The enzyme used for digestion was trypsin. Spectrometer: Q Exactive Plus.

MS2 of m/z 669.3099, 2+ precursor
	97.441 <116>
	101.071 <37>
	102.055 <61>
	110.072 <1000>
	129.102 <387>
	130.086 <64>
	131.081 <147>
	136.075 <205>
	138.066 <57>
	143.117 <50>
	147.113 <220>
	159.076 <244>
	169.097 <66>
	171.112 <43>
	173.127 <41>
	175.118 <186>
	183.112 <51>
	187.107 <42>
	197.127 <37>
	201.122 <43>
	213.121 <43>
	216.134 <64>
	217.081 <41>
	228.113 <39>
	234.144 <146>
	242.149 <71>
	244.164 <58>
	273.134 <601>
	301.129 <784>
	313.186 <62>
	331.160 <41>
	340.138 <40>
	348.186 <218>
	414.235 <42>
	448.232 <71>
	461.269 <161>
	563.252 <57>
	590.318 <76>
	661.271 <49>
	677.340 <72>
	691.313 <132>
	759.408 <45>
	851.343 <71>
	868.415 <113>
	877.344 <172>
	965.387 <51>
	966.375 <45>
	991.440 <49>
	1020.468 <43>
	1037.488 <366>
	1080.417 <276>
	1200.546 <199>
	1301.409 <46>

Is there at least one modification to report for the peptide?
Yep: carbamidomethylation on C4.

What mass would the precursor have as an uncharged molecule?
1336.605 Da, the result of (m/z minus 1.00728) times 2.

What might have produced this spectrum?
  HYSC(+57.02)ISELNSK, very strong, 99%

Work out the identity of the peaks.
102.055 (immonium E), 110.072 (immonium H), 129.102 (y1-H2O), 130.086 (y1-NH3), 136.075 (immonium Y), 147.113 (y1), 173.127 (int(IS-CO)), 183.112 (int(IS-H2O)), 201.122 (int(IS)), 216.134 (y2-H2O), 217.081 (int(SE)), 234.144 (y2), 273.134 (a2), 301.129 (b2), 331.160 (y3-NH3), 348.186 (y3), 461.269 (y4), 590.318 (y5), 661.271 (b5), 677.340 (y6), 877.344 (b7), 1020.468 (y9-NH3), 1037.488 (y9), 1200.546 (y10)

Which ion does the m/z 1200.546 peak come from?
The annotation at m/z 1200.546 is y10, which stands for the last 10 residues (YSCISELNSK), charge 1+.

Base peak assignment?
Ion: immonium H. m/z: 110.072. Corresponds to the immonium ion of histidine.